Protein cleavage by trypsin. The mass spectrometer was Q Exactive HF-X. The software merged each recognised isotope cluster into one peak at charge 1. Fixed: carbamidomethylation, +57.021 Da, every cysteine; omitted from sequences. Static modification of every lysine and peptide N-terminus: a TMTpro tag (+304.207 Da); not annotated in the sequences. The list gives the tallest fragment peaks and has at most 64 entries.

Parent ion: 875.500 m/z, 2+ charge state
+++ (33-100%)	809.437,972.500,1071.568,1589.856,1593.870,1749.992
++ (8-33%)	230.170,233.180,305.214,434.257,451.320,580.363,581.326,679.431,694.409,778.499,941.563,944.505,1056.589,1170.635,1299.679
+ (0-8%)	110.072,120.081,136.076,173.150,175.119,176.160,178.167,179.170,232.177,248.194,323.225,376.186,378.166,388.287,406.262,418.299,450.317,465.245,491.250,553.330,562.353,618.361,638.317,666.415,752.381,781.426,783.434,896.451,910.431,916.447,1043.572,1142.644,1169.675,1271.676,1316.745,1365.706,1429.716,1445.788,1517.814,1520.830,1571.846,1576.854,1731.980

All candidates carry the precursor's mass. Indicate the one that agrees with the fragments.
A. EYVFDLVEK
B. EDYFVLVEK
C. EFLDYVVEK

C, namely EFLDYVVEK.

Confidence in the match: secure
Peak assignments: 1749.992 (prec+); 809.437 (b4+); 1071.568 (b6+); 972.500 (b5+); 451.320 (y1+); 434.257 (b1+); 679.431 (y3+); 580.363 (y2+); 941.563 (y5+); 581.326 (b2+); 1170.635 (b7+); 694.409 (b3+); 778.499 (y4+); 305.214 (intact tag); 1299.679 (b8+); 1056.589 (y6+); 944.505 (a5+); 1316.745 (y8+); 120.081 (imm. F); 406.262 (a1+); 1169.675 (y7+); 553.330 (a2+); 1043.572 (a6+); 666.415 (a3+); 562.353 (y2-H2O+); 136.076 (imm. Y); 376.186 (int FLD); 378.166 (int DYV); 1142.644 (a7+); 491.250 (int LDYV); 1271.676 (a8+)